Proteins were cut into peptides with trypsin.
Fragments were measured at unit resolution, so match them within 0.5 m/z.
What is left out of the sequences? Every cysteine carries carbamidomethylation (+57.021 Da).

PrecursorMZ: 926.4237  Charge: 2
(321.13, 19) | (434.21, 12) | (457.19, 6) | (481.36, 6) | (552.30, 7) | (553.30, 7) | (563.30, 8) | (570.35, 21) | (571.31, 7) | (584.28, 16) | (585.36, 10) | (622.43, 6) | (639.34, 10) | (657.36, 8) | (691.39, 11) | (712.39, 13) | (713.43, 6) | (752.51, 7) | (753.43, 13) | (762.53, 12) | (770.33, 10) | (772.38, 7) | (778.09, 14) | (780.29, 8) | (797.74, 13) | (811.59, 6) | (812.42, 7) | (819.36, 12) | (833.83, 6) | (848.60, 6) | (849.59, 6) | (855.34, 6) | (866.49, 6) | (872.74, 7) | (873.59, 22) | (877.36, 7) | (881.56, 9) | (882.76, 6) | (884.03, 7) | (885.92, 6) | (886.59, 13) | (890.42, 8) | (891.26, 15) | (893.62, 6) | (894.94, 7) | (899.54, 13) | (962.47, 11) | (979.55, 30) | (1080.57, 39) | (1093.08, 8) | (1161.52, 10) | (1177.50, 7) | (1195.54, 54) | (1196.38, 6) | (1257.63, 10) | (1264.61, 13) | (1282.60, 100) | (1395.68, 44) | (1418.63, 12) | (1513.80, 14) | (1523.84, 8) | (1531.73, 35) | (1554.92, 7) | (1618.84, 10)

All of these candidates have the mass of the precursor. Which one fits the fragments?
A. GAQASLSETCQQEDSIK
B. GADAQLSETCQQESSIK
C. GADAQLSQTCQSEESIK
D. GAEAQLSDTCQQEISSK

(D)
b and y ions matched in the spectrum: 1 for A, 10 for B, 1 for C and 22 for D.

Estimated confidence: 0.99
Marked peaks:
  321.13 y3
  434.21 y4
  457.19 b5
  481.36 y8-H2O²⁺
  552.30 b6-H2O
  553.30 b6-NH3
  563.30 y5
  570.35 b6
  571.31 b6 isotope
  639.34 b7-H2O
  657.36 b7
  691.39 y6
  753.43 y13-H2O²⁺
  762.53 y13²⁺
  772.38 b8
  819.36 y7
  855.34 b9-H2O
  873.59 b9
  962.47 y8-NH3
  979.55 y8
  1080.57 y9
  1161.52 b11
  1177.50 y10-H2O
  1195.54 y10
  1196.38 y10 isotope
  1264.61 y11-H2O
  1282.60 y11
  1395.68 y12
  1418.63 b13
  1513.80 b14-H2O
  1523.84 y13
  1531.73 b14
  1618.84 b15